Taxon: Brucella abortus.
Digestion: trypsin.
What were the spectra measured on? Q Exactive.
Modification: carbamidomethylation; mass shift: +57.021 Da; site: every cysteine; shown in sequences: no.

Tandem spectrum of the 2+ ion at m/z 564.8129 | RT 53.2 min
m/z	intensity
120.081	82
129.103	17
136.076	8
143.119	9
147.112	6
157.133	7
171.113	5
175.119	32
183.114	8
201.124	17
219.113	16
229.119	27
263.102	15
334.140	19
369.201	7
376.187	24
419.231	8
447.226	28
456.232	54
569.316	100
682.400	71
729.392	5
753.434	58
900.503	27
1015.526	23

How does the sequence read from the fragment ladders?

The 2+ precursor at m/z 564.8129 corresponds to a neutral mass of 1127.611 Da.

y series (read from the C-terminus; start 19.018, water plus a proton):
y1 175.119: +156.101 = R
y3 369.201: +194.082 = perhaps G + H (order unknown)
y4 456.232: +87.031 = S
y5 569.316: +113.084 = L/I
y6 682.400: +113.084 = L/I
y7 753.434: +71.034 = A
y8 900.503: +147.069 = F
y9 1015.526: +115.023 = D
Delta (MH+ - last y): 113.09 = L/I

Reading the b ions from the N-terminus, with a proton (1.007) as the start:
b2 229.119: +228.112 = perhaps D + L/I, or E + V, or M + P (order unknown)
b3 376.187: +147.068 = F
b4 447.226: +71.039 = A

Sequence with mass gaps: LDFALLS[gap 194.082]R. L stands for leucine or isoleucine, which have the same mass.

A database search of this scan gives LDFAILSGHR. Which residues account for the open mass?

194.082 = GH (calculated 194.080)
Peptide mass: 1127.609 Da (calculated).

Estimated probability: 0.99
Matched peaks: y5 569.316, imm F 120.081, y6 682.400, y7 753.434, y4 456.232, y1 175.119, b4 447.226, y8 900.503, b2 229.119, b3 376.187, y9 1015.526, int DFA 334.140, a2 201.124, int FA 219.113, int DF 263.102, a4 419.231, y3 369.201